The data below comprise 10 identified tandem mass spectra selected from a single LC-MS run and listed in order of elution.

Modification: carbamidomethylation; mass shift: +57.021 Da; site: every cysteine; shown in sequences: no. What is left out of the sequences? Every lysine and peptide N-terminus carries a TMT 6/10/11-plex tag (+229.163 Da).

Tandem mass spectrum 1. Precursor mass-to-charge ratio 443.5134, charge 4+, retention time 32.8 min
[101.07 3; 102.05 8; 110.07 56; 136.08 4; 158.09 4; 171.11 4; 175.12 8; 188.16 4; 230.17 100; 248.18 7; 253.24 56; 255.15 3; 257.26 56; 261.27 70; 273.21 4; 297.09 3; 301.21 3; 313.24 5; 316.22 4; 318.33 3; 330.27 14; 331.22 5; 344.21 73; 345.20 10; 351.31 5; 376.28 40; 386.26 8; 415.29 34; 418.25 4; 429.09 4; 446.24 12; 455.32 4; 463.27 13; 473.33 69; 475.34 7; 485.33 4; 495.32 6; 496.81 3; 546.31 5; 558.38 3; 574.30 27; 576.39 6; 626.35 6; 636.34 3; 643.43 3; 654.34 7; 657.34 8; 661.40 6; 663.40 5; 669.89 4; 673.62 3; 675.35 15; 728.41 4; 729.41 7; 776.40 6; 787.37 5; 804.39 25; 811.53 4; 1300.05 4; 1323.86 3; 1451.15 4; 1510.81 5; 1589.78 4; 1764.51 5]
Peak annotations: 376.28: y1 +K; 473.33: y2 +P; 663.40: y7++; 345.20: b1 +D; 446.24: b2 +T; 574.30: b3 +Q; 675.35: b4 +T; 804.39: b5 +E; 455.32: y2-H2O; 657.34: b4-H2O; 787.37: b5-NH3; 418.25: a2; 546.31: a3; 776.40: a5; 101.07: immonium Q; 102.05: immonium E; 110.07: immonium H; 230.17: cleaved tag
Best match: DTQTEHKPK (confidence 99%)

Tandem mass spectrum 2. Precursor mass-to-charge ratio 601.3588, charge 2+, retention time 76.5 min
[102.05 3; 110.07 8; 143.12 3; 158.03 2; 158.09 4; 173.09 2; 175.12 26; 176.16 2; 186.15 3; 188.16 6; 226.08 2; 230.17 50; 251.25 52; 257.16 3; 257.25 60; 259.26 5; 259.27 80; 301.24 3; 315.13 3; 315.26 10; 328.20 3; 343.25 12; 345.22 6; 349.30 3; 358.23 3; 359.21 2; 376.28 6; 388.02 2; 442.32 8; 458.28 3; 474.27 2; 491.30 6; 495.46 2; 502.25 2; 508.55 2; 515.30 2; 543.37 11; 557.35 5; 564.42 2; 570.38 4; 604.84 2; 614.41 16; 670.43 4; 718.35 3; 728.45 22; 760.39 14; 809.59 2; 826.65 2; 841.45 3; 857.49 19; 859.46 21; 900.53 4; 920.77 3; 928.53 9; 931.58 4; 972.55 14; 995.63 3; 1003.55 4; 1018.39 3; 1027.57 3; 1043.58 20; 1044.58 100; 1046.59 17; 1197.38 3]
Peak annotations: 175.12: y1 +R; 345.22: y3 +AV; 474.27: y4 +E; 760.39: y7 +TAN; 859.46: y8 +V; 343.25: b1 +L; 442.32: b2 +V; 543.37: b3 +T; 614.41: b4 +A; 728.45: b5 +N; 857.49: b6 +E; 928.53: b7 +A; 158.09: y1-NH3; 257.16: y2-NH3; 328.20: y3-NH3; 841.45: y8-H2O; 315.26: a1; 900.53: a7; 315.13: ANE internal; 102.05: immonium E; 230.17: cleaved tag
Best match: LVTANEAVR (confidence 99%)

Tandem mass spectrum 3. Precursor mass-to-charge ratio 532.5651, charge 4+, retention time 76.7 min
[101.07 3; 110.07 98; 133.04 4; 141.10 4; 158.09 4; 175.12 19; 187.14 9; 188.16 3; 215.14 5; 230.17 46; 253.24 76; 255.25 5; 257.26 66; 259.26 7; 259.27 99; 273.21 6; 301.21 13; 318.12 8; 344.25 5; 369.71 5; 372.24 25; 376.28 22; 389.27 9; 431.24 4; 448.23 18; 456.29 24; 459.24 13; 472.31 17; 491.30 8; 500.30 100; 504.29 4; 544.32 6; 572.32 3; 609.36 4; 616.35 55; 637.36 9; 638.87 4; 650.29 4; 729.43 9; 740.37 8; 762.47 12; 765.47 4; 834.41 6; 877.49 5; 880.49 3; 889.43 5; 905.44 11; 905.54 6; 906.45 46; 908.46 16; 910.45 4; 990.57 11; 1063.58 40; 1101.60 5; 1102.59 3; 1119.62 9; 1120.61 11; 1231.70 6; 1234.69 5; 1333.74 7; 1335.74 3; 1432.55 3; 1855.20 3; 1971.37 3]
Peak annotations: 376.28: y1 +K; 491.30: y2 +D; 638.87: y7++; 301.21: b1 +A; 372.24: b2 +A; 500.30: b3 +Q; 637.36: b4 +H; 369.71: b5++ +T; 273.21: a1; 344.25: a2; 472.31: a3; 609.36: a4; 101.07: immonium Q; 110.07: immonium H; 230.17: cleaved tag
Best match: AAQHTLEIDAKDK (confidence 99%)

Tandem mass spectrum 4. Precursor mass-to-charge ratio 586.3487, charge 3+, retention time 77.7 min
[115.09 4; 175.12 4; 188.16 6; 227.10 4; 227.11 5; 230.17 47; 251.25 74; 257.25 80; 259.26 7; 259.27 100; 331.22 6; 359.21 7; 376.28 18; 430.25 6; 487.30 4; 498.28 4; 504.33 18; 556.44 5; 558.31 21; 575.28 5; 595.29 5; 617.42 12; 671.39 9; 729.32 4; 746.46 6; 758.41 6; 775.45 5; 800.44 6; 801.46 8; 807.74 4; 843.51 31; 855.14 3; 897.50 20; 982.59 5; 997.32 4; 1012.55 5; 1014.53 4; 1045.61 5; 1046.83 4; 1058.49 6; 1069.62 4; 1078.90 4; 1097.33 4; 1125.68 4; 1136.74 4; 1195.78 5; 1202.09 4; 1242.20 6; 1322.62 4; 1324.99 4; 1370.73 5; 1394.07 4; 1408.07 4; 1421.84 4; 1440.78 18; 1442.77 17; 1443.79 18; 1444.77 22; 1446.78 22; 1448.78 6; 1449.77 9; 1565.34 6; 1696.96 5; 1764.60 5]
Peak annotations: 376.28: y1 +K; 504.33: y2 +Q; 617.42: y3 +I; 746.46: y4 +E; 843.51: y5 +P; 359.21: b1 +E; 430.25: b2 +A; 558.31: b3 +Q; 671.39: b4 +L; 487.30: y2-NH3; 982.59: y6-NH3; 1069.62: y7-NH3; 897.50: b6-NH3; 331.22: a1; 230.17: cleaved tag
Best match: EAQLSRPEIQK (confidence 99%)

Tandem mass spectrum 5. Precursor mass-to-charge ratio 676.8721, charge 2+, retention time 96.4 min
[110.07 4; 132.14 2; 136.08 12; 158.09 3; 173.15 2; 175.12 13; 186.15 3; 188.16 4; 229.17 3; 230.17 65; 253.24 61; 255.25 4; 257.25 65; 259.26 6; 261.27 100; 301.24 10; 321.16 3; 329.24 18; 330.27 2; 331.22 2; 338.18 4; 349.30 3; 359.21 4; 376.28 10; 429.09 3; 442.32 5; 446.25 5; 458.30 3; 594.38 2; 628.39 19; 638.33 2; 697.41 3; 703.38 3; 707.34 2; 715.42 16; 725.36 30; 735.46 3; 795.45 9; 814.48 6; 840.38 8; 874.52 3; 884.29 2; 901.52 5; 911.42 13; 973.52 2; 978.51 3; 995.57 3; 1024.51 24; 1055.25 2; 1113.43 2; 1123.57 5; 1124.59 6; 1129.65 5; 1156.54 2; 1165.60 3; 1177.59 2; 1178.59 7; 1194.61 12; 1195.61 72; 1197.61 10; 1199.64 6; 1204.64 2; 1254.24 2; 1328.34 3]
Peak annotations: 175.12: y1 +R; 338.18: y2 +Y; 638.33: y5 +VSN; 725.36: y6 +S; 840.38: y7 +D; 911.42: y8 +A; 1024.51: y9 +I; 329.24: b1 +V; 442.32: b2 +I; 628.39: b4 +AD; 715.42: b5 +S; 814.48: b6 +V; 901.52: b7 +S; 158.09: y1-NH3; 321.16: y2-NH3; 697.41: b5-H2O; 301.24: a1; 136.08: immonium Y; 230.17: cleaved tag
Best match: VIADSVSNYR (confidence 99%)

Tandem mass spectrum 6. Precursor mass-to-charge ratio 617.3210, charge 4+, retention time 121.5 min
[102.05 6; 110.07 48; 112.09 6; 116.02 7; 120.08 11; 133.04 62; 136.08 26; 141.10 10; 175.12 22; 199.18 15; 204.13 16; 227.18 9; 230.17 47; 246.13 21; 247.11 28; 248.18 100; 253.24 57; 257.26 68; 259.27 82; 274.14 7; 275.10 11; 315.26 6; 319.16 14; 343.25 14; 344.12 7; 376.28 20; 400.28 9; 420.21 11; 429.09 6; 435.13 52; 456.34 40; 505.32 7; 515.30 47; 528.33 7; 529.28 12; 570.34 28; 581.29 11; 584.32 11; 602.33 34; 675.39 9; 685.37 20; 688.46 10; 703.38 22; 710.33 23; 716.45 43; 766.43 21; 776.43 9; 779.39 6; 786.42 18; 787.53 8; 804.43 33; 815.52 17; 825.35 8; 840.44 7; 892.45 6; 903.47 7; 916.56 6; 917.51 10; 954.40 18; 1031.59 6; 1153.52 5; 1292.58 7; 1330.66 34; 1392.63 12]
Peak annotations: 175.12: y1 +R; 581.29: y4 +VFC; 710.33: y5 +E; 825.35: y6 +D; 954.40: y7 +E; 400.28: b2 +GL; 515.30: b3 +D; 602.33: b4 +S; 703.38: b5 +T; 804.43: b6 +T; 917.51: b7 +L; 584.32: b4-H2O; 685.37: b5-H2O; 786.42: b6-H2O; 675.39: a5; 776.43: a6; 102.05: immonium E; 110.07: immonium H; 112.09: immonium R-NH3; 120.08: immonium F; 133.04: immonium C(cam); 230.17: cleaved tag
Best match: GLDSTTLTHKEDEVFCR (confidence 98%)

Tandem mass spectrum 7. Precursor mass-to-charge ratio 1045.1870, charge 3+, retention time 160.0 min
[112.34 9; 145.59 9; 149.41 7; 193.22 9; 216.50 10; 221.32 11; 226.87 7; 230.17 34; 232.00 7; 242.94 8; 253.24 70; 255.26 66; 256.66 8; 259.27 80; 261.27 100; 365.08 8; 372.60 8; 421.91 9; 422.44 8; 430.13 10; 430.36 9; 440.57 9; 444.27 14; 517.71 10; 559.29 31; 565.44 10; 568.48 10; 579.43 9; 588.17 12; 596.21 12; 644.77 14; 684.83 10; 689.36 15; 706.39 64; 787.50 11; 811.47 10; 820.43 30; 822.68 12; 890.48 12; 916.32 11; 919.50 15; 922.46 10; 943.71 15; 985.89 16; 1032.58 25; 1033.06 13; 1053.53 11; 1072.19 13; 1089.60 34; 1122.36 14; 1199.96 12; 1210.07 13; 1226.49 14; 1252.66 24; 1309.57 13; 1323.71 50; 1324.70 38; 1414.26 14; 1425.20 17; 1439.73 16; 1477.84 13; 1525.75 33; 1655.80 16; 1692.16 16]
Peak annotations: 706.39: y6; 820.43: y7 +N; 919.50: y8 +V; 1032.58: y9 +L; 1089.60: y10 +G; 1252.66: y11 +Y; 1323.71: y12 +A; 1525.75: y14 +SD; 444.27: b2 +VD; 559.29: b3 +D; 689.36: y6-NH3; 230.17: cleaved tag
Best match: VDDNKNYGDESDAYGLVNPSIFSR (confidence 90%)

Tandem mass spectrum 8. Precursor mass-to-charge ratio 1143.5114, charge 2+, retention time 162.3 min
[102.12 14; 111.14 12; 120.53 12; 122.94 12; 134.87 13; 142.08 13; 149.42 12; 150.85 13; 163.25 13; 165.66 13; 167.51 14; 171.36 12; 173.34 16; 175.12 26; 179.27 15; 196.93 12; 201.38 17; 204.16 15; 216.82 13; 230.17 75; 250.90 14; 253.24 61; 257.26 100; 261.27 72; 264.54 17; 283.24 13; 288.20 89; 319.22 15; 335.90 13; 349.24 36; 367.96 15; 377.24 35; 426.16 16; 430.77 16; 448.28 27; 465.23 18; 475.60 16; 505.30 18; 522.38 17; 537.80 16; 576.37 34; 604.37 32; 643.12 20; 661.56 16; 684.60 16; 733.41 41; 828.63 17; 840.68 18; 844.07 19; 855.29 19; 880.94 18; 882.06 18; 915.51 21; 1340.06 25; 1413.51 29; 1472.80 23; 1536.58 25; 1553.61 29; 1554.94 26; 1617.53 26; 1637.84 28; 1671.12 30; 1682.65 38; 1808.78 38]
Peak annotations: 175.12: y1 +R; 288.20: y2 +L; 1553.61: y12; 1682.65: y13 +E; 377.24: b1 +F; 448.28: b2 +A; 505.30: b3 +G; 604.37: b4 +V; 733.41: b5 +E; 1536.58: y12-NH3; 349.24: a1; 576.37: a4; 230.17: cleaved tag
Best match: FAGVEYGYECFCGNDLR (confidence 90%)

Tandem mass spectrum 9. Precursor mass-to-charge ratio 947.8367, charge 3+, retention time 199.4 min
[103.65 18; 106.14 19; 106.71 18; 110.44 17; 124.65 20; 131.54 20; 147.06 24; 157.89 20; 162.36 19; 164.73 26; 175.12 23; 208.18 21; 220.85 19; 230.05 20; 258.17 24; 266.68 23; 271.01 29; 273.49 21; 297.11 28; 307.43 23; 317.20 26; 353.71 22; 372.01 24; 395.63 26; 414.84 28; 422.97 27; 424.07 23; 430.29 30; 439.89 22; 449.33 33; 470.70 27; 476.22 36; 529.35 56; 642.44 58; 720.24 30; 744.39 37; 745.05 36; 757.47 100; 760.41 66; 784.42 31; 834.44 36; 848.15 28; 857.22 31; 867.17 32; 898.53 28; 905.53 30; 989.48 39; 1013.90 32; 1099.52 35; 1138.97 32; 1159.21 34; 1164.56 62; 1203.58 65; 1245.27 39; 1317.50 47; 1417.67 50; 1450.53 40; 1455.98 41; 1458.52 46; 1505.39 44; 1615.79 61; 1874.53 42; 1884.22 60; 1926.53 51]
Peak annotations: 175.12: y1 +R; 760.41: y6; 989.48: y8 +ND; 1203.58: y10 +VD; 1417.67: y12 +DV; 1615.79: y14 +VV; 430.29: b2 +TV; 529.35: b3 +V; 642.44: b4 +I; 757.47: b5 +D
Best match: TVVIDNQQVVVDVVDNDSALWQR (confidence 90%)

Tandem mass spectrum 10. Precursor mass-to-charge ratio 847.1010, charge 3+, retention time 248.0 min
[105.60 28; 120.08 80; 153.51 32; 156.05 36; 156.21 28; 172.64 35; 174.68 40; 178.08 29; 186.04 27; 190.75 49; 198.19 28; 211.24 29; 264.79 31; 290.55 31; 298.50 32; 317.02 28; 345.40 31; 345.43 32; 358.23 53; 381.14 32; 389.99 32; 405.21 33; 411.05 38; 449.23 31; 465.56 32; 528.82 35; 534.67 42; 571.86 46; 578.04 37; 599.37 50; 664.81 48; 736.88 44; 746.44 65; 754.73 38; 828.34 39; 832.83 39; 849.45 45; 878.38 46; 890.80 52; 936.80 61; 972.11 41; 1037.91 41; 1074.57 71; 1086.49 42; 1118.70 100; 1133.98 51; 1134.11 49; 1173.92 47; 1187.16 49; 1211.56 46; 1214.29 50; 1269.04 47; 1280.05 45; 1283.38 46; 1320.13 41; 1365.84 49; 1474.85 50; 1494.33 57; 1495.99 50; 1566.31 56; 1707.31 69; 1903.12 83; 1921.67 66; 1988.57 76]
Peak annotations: 405.21: y3 +ETR; 878.38: y8; 358.23: b1 +Q; 599.37: b3 +IQ; 746.44: b4 +F; 1074.57: b7 +VND; 120.08: immonium F
Best match: QIQFVNDIVDFLDVGSDETR (confidence 90%)

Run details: The sample under study is from Mytilus galloprovincialis. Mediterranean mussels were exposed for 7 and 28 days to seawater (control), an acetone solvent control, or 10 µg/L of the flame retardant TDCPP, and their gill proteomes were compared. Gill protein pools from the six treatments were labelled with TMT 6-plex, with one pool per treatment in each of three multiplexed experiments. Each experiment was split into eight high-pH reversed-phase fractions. Conditions of this sample: run type: fraction series; material: gills; mixed conditions: control, solvent control (acetone) and TDCPP 10 µg/L at 7 and 28 days; extract: high pH reversed-phase peptide fraction; fraction: fraction 4. For digestion, trypsin was used. The peptides were measured on LTQ Orbitrap Elite.